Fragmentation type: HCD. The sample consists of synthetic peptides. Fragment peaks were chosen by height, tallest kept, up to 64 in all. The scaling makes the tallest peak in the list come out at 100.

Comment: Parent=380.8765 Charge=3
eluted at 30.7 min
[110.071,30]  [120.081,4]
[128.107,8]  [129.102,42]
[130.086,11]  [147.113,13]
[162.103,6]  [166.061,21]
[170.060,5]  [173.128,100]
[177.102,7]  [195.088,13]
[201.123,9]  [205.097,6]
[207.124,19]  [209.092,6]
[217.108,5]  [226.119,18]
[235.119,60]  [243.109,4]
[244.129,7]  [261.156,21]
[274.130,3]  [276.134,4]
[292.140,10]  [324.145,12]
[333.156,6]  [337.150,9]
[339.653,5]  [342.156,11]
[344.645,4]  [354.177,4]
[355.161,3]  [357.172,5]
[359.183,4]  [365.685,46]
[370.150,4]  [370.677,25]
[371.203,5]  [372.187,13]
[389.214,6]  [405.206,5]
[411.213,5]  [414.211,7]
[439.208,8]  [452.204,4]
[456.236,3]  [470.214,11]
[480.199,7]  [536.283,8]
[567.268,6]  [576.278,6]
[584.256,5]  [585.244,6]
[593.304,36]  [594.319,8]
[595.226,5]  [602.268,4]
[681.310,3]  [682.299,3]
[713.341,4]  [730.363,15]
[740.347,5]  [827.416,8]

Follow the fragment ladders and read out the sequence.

The precursor has m/z 380.8765 and charge 3+, which gives a neutral mass of 1139.608 Da.

Reading from the C-terminal end, the y series starts at water plus a proton (19.018):
y1 147.113: +128.095 = K
y2 261.156: +114.043 = N
y3 389.214: +128.058 = Q
y4 536.283: +147.069 = F
y5 593.304: +57.021 = G
y6 730.363: +137.059 = H
y7 827.416: +97.053 = P
Whole peptide (MH+) minus the last y ion: 313.20 = residues not identified by this step

Reading, N- to C-terminus: [gap 313.20]PHGFQNK (unresolved stretches are given as masses).

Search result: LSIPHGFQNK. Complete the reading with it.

LSI accounts for the 313.20 gap (calc. 313.200).
The peptide's calculated mass is 1139.609 Da.

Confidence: 0.99
Ions assigned: 110.071: H immonium; 120.081: F immonium; 129.102: y(1)-H2O; 130.086: y(1)-NH3; 147.113: y(1); 173.128: a(2); 177.102: internal GF-CO; 195.088: internal HG; 201.123: b(2); 205.097: internal GF; 207.124: internal PH-CO; 235.119: internal PH; 243.109: internal QN; 244.129: y(2)-NH3; 261.156: y(2); 276.134: internal FQ; 292.140: internal PHG; 333.156: internal GFQ; 342.156: internal HGF; 357.172: y(6)-NH3²⁺; 365.685: y(6)²⁺; 371.203: y(3)-H2O; 372.187: y(3)-NH3; 389.214: y(3); 414.211: y(7)²⁺; 439.208: internal PHGF; 470.214: internal HGFQ; 536.283: y(4); 567.268: internal PHGFQ; 576.278: y(5)-NH3; 593.304: y(5); 681.310: internal PHGFQN; 713.341: y(6)-NH3; 730.363: y(6); 827.416: y(7)